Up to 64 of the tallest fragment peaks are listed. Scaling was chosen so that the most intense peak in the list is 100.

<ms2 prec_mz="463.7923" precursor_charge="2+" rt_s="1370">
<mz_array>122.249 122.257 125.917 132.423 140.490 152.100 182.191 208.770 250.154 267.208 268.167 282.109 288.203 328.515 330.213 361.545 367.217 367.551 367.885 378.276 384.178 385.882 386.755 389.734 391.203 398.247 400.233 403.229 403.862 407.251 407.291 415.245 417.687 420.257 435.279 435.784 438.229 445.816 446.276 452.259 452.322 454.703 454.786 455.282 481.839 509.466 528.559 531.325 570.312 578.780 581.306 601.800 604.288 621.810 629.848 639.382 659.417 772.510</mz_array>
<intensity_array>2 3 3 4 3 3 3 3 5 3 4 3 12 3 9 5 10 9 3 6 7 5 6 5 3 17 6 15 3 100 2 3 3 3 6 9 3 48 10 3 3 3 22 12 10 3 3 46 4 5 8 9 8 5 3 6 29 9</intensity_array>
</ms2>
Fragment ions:
288.203 y(2)
403.229 y(3)
531.325 y(4)
659.417 y(5)
330.213 y(5)²⁺
772.510 y(6)
386.755 y(6)²⁺
435.279 y(7)²⁺
268.167 b(3)
639.382 b(6)
398.247 b(7)²⁺
250.154 b(3)-H2O
389.734 b(7)-NH3²⁺
454.786 parent-H2O²⁺
455.282 parent-NH3²⁺
400.233 int(KDR)
Sequence: GPLKKDRI [99%]
Mods: none
Formula: C41H75N13O11
Precursor mass error: -0.9 ppm
Cleavages seen: 7 of 7
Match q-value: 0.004
Protein match: Large ribosomal subunit protein uL3 (RPL3, P39023)
Protein positions: 390-397
Observed mass: 925.570 Da
Stretches of unproven order: none

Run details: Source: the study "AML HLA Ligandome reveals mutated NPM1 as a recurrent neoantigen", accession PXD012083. The sample derives from Homo sapiens. Recorded for this sample: material: peripheral blood mononuclear cells; clinical group: acute myeloid leukemia; extract: HLA-bound peptides (immunoprecipitation). The analysis was done without digesting the sample with a protease. Precursors were fragmented using CID.